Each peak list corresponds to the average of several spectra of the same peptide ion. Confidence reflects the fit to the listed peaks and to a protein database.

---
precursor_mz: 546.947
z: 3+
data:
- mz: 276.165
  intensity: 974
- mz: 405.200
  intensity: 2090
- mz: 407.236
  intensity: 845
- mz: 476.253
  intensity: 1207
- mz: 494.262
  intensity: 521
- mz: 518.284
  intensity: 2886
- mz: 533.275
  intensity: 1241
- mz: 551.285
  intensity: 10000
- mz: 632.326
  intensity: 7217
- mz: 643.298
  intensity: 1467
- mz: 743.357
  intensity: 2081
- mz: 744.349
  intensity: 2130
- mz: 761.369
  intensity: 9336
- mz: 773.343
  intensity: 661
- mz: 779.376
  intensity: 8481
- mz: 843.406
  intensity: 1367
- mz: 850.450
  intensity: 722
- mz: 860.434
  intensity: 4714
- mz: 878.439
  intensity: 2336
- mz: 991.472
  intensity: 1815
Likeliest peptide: HVGISGPMVENIETR - 0.99
PTMs: none | Theoretical neutral mass: 1637.8195 Da | Share of listed intensity explained: 97% | Cleavages seen: 10 of 14
Labelled peaks:
276.165	y2 +TR
405.200	y3 +E
518.284	y4 +I
632.326	y5 +N
761.369	y6 +E
860.434	y7 +V
991.472	y8 +M
407.236	b4
494.262	b5 +S
551.285	b6 +G
779.376	b8 +PM
878.439	b9 +V
743.357	y6-H2O
744.349	y6-NH3
843.406	y7-NH3
476.253	b5-H2O
533.275	b6-H2O
850.450	a9

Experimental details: Sample: Zea mays. These are CID spectra.